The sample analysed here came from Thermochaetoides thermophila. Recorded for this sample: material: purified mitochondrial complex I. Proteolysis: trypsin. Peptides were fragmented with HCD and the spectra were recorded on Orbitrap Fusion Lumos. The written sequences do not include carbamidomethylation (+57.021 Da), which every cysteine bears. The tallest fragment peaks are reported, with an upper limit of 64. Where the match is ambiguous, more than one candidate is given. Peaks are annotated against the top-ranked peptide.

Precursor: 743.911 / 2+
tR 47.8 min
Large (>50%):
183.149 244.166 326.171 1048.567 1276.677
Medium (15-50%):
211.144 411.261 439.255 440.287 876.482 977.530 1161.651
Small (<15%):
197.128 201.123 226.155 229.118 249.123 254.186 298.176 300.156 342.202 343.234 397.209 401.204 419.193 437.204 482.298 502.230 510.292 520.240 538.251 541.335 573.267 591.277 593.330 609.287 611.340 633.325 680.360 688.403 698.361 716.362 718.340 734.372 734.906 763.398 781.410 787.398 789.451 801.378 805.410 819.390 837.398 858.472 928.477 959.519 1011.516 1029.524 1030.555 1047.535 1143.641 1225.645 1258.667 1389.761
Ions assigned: 183.149 -> a2, 197.128 -> PV internal, 201.123 -> ID-CO internal, 211.144 -> b2, 226.155 -> y2-H2O, 229.118 -> ID internal, 244.166 -> y2, 249.123 -> TF internal, 298.176 -> a3, 300.156 -> DIA internal, 326.171 -> b3, 342.202 -> IDI internal, 343.234 -> y3, 401.204 -> DIAT internal, 411.261 -> a4, 437.204 -> TSTF internal, 439.255 -> b4, 440.287 -> y4, 482.298 -> a5, 510.292 -> b5, 541.335 -> y5, 593.330 -> b6-H2O, 611.340 -> b6, 680.360 -> b7-H2O, 688.403 -> y6, 734.906 -> precursor-H2O^2, 781.410 -> b8-H2O, 789.451 -> y7, 858.472 -> y8-H2O, 876.482 -> y8, 928.477 -> b9-H2O, 959.519 -> y9-H2O, 977.530 -> y9, 1029.524 -> b10-H2O, 1030.555 -> y10-H2O, 1047.535 -> b10, 1048.567 -> y10, 1143.641 -> y11-H2O, 1161.651 -> y11, 1225.645 -> b12-H2O, 1258.667 -> y12-H2O, 1276.677 -> y12, 1389.761 -> y13
Sequences that fit:
  PIDIATSTFTPVPK (prob. 0.99)
Molecular formula: C69H111N15O21
Calculated monoisotopic mass: 1485.8079 Da
Intensity explained: 93%
Cleavages seen: 12 of 13
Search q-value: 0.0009
Measured neutral mass: 1485.807 Da
Cleavage: one end was not made by the enzyme
Order not fixed by the main ion series: P13-K14